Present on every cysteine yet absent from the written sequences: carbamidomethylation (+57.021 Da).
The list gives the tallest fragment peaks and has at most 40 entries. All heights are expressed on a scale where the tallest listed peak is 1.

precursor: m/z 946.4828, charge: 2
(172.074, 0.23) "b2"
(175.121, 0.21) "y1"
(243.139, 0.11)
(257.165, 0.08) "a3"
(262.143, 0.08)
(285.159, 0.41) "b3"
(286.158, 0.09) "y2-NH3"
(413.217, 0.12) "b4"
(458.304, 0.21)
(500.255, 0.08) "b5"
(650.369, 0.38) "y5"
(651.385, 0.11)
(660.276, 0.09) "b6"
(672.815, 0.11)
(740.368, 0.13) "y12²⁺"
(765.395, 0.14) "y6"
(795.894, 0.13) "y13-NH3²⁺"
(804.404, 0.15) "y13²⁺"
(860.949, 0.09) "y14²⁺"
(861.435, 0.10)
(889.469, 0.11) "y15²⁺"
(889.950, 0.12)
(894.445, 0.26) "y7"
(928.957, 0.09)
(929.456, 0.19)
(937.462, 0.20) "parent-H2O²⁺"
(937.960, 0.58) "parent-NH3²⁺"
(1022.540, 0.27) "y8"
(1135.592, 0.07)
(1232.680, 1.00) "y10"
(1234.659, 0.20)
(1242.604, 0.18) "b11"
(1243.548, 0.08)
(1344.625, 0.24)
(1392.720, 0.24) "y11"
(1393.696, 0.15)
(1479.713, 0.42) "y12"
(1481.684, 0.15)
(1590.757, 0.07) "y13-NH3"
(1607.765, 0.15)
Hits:
#1 NGLQSCPIKEDSFLQR - confident, 99%
Modifications: only the fixed ones
Chemical formula: C80H130N24O27S
Matched intensity: 73%
Cleavages seen: 11 of 15
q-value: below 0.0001
Protein: Epidermal growth factor receptor (EGFR, P00533)
Precursor neutral mass: 1890.951 Da

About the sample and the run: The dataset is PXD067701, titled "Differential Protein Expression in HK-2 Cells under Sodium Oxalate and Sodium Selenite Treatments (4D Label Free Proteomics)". Sample from Homo sapiens. Experimental condition: strain: HK-2; material: cells. The peptides come from proteins digested with trypsin. Instrument = Q Exactive; fragmentation = HCD.